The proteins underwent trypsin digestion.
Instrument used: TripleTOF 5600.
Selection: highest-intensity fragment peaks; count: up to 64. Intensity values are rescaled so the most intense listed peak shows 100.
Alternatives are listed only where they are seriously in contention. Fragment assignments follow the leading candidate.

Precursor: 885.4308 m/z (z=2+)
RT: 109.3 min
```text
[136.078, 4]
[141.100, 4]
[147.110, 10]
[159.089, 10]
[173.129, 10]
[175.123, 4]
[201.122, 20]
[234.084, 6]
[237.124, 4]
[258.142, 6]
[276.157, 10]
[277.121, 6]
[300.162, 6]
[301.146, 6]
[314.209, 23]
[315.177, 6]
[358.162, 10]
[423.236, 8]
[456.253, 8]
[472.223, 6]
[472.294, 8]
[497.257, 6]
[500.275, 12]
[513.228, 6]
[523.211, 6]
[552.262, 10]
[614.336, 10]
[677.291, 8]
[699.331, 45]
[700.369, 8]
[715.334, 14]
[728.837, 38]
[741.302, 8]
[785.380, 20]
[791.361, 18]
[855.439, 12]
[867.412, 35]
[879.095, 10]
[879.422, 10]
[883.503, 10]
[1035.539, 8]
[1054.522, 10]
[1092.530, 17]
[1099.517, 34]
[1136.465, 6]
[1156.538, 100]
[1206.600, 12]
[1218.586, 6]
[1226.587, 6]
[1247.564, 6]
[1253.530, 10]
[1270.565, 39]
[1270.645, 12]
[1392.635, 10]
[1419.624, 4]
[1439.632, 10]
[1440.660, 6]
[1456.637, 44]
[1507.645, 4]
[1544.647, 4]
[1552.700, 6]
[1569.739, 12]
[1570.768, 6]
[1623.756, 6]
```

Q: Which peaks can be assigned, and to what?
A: imm W = 159.089, a2 = 173.129, b2 = 201.122, y2-H2O = 258.142, y2 = 276.157, int. FE = 277.121, b3 = 314.209, y4 = 552.262, b5 = 614.336, y5 = 699.331, y12²⁺ = 728.837, y13²⁺ = 785.380, y7 = 855.439, b10-NH3 = 1054.522, y9 = 1099.517, y10 = 1156.538, b11 = 1218.586, y11-NH3 = 1253.530, y11 = 1270.565, y12-NH3 = 1439.632, y12 = 1456.637, y13-NH3 = 1552.700, y13 = 1569.739, b14 = 1623.756

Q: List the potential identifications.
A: TVIWNGPM[Oxidation]GVFEFEK
Estimated confidence: confident

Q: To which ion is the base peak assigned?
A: Peak at m/z 1156.538, assigned y10: the last 10 residues (GPMGVFEFEK), charge 1+.

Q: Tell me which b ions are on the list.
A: b2, b3, b5, b11 and b14.

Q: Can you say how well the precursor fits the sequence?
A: Error -1.4 ppm vs. calculated m/z 885.4320.